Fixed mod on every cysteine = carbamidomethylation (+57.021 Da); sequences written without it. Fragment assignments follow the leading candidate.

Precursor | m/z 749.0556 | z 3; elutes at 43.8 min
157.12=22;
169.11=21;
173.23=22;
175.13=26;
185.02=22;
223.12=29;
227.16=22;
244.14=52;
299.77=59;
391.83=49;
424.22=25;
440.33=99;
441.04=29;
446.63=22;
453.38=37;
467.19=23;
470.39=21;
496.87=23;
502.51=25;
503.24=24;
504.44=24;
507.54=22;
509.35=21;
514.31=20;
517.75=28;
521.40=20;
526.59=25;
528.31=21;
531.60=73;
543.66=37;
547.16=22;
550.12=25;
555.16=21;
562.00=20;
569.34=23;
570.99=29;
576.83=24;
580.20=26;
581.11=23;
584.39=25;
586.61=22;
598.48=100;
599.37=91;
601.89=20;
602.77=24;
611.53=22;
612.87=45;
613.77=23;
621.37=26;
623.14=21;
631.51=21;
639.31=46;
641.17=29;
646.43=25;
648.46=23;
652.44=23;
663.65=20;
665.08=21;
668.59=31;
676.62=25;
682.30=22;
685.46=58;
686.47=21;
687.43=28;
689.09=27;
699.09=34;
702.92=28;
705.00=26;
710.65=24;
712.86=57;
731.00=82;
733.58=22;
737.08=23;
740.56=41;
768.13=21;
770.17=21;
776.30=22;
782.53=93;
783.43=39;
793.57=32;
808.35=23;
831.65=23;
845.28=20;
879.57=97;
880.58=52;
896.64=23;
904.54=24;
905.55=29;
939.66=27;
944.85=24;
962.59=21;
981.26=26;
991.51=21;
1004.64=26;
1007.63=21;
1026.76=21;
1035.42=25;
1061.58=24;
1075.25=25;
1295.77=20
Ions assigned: 175.13 (y1), 598.48 (y5), 299.77 (y5²⁺), 685.46 (y6), 782.53 (y7), 391.83 (y7²⁺), 879.57 (y8), 440.33 (y8²⁺), 905.55 (b7), 453.38 (b7²⁺), 1004.64 (b8), 1061.58 (b9), 531.60 (b9²⁺), 612.87 (b10²⁺), 1295.77 (b11), 648.46 (b11²⁺), 509.35 (b4-NH3), 621.37 (y12²⁺ or b5-H2O), 639.31 (b5 or b11-H2O²⁺), 686.47 (y6 iso1), 783.43 (y7 iso1), 880.58 (y8 iso1)
Match: LFQHLHEVGYAAPPSPPQTR
Confidence: 99%
Other contenders: none close
PTMs: none
Molecular formula: C103H153N29O28
Monoisotopic mass: 2244.1440 Da
Precursor error: +0.4 ppm
Share of listed intensity explained: 34%
Protein match: Extracellular matrix protein 1 (Ecm1, Q61508)
Location: 38-57
Organism: Mus musculus
Order not shown by the fragments: L1-E7, P16-T19

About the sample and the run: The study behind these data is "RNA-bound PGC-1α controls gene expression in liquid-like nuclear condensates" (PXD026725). The sample comes from Mus musculus. Peptides were generated by digestion with trypsin. The fragment scans are low resolution (about ±0.5 m/z).